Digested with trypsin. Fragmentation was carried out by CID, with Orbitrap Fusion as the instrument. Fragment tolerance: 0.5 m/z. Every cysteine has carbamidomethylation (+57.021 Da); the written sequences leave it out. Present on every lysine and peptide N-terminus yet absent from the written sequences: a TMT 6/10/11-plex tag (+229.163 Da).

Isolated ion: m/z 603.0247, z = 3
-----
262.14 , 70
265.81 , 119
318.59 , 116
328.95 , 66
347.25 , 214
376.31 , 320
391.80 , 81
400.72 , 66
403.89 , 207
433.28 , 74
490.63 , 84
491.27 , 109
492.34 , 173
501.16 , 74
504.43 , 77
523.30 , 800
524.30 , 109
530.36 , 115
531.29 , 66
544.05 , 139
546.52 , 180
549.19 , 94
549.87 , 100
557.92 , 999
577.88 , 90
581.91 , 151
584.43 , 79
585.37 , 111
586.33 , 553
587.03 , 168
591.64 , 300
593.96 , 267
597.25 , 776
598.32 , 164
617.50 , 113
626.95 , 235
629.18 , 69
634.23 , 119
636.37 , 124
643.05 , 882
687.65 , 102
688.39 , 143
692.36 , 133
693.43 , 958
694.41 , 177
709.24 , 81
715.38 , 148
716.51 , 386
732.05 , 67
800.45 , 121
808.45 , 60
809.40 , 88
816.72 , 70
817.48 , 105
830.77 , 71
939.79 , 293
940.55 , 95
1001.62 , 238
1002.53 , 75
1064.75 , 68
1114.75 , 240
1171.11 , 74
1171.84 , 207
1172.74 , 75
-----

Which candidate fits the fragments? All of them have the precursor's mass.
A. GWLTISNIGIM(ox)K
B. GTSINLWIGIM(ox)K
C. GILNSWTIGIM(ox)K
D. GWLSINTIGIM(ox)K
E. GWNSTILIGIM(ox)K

Answer: A
Totals of matched b and y ions: 15 for A, 11 for B, 13 for C, 12 for D and 12 for E.

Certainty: 99%
Peaks accounted for: 262.14 y2++, 347.25 y4++, 376.31 y1+, 403.89 y5++, 492.34 b7-H2O++, 504.43 y7++, 523.30 y2+, 524.30 y2+ isotope, 557.92 b8++, 586.33 b9++ or b3+, 597.25 precursor-H2O+++, 636.37 y3+, 643.05 b10++, 693.43 y4+, 694.41 y4+ isotope, 716.51 b11++, 800.45 b5+, 1001.62 b7+, 1002.53 b7+ isotope, 1114.75 b8+, 1171.84 b9+, 1172.74 b9+ isotope